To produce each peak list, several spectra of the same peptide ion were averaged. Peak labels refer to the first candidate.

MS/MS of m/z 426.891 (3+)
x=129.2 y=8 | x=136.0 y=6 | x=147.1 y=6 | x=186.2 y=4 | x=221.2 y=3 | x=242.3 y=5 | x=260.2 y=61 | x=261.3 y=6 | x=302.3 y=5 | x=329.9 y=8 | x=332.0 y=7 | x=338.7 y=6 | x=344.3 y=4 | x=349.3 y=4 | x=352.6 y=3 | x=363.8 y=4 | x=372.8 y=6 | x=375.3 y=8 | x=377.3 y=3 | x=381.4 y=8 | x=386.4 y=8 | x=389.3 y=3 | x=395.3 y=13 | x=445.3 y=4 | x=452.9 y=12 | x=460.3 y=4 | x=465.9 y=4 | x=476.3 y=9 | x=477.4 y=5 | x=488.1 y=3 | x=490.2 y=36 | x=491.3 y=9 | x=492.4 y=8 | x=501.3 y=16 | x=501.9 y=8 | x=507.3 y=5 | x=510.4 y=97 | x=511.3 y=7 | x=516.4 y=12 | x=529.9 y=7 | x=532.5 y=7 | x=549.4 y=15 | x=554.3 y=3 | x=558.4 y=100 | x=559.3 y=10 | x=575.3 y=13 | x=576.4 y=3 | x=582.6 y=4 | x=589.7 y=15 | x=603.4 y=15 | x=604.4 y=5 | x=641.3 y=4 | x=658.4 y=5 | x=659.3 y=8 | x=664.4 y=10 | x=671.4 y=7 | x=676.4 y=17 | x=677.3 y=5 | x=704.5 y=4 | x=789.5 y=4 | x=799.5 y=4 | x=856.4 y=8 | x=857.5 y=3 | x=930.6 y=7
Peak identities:
147.1 → y1 +K
260.2 → y2 +L
375.3 → y3 +D
490.2 → y4 +D
603.4 → y5 +I
302.3 → y5++
704.5 → y6 +T
930.6 → y8 +PE
465.9 → y8++
529.9 → y9++ +K
558.4 → y10++ +G
221.2 → b2 +YG
349.3 → b3 +K
575.3 → b5 +PE
676.4 → b6 +T
338.7 → b6++
789.5 → b7 +I
395.3 → b7++
452.9 → b8++ +D
510.4 → b9++ +D
549.4 → y10-H2O++
658.4 → b6-H2O
659.3 → b6-NH3
386.4 → b7-H2O++
501.3 → b9-H2O++
491.3 → y4 isotope
576.4 → b5 isotope
604.4 → y5 isotope
677.3 → b6 isotope
Peptide: YGKPETIDDLK (99%)
Mods: none | Elemental formula: C57H91N13O20 | Calculated mass: 1277.6503 Da | Protein: Uncharacterized HTH-type transcriptional regulator YafC (yafC, P30864) | Species: Escherichia coli | Residues whose order the peaks leave open: P4-E5

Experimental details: Material from Escherichia coli was analysed. Fragmented using CID. Fragment tolerance: 0.5 m/z.